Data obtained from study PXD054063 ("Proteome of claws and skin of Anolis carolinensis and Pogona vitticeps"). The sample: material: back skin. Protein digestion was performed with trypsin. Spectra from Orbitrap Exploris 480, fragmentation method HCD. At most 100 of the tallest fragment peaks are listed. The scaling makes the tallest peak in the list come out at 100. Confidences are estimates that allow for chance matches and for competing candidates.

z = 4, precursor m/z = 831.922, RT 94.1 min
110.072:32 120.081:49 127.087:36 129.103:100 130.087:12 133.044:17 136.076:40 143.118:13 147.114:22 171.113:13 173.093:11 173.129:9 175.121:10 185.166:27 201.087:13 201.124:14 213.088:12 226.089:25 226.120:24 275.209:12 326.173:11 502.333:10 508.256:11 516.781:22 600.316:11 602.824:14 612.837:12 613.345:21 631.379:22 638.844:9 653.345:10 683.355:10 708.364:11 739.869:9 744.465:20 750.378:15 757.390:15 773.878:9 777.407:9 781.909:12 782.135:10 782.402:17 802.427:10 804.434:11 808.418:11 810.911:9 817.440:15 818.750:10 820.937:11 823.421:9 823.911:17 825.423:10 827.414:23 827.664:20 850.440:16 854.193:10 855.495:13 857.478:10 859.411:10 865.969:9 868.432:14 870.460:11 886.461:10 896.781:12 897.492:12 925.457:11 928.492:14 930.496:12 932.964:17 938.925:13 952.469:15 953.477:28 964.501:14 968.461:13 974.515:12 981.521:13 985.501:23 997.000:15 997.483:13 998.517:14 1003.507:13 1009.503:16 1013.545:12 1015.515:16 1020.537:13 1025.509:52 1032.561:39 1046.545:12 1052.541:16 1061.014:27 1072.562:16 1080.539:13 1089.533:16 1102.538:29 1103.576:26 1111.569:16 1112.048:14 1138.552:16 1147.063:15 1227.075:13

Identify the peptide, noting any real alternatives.
AEVAHELEELSERLEEAGGATAC[+57.0215]QIELNKK
Conf.: 99%
Next best: none

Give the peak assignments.
H immonium 110.072
y1-H2O+ 129.103
y1-NH3+ 130.087
C(cam) immonium 133.044
y1+ 147.114
a2+ 173.093
b2+ 201.087
y2+ 275.209
y4+ 502.333
b5+ 508.256
y8++ 516.781
y10++ 602.824
y5+ 631.379
y6+ 744.465
b7+ 750.378
prec-H2O++++ 827.414
prec-NH3++++ 827.664
y7-NH3+ 855.495
b15-H2O++ 859.411
b15++ 868.432
y24+++ 896.781
b16++ 932.964
b17++ 968.461
y26+++ 985.501
b18++ 997.000
y8-NH3+ 1015.515
b19++ 1025.509
y8+ 1032.561
b20++ 1061.014
y20++ 1102.538
y9+ 1103.576
b22-NH3++ 1138.552
b22++ 1147.063
b23++ 1227.075